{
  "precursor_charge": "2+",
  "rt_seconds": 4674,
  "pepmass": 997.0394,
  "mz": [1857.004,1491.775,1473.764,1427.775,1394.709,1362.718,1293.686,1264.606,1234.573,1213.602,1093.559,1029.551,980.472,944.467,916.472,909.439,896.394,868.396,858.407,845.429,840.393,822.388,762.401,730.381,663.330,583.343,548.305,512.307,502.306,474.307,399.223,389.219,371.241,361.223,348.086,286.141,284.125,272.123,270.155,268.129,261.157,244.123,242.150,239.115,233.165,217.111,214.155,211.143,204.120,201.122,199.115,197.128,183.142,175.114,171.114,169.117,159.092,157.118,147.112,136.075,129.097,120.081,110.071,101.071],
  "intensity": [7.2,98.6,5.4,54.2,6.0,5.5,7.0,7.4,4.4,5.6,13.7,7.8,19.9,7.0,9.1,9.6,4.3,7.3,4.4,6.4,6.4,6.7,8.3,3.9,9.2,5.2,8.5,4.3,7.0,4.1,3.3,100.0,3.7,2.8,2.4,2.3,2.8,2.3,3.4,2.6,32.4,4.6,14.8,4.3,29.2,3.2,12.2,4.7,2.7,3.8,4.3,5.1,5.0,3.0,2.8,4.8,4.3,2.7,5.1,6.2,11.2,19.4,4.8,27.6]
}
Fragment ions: immonium Q 101.071; immonium F 120.081; y1 147.112; int IG 171.114; int SL 201.122; int IP 211.143; int IQ-CO 214.155; a2 233.165; int IQ 242.150; b2 261.157; int PTS-H2O 268.129; int PTS 286.141; a3 361.223; b3 389.219; int IPTS 399.223; a4 474.307; b4 502.306; int PTSLL 512.307; y6 548.305; int PTSLLA 583.343; y7 663.330; y8 762.401; y9 909.439; y10-CH4SO 916.472; y10 980.472; y11 1093.559; y13 1293.686; y14 1394.709; b13-H2O 1427.775; y15-H2O 1473.764; y15 1491.775
Best candidate: FIQIPTSLLAM[Oxidation]VDSSIGGK - near certain
Mass error: +2.0 ppm
Cleavages seen: 12 of 18
Measured neutral mass: 1992.064 Da

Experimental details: Proteolysis was carried out with trypsin.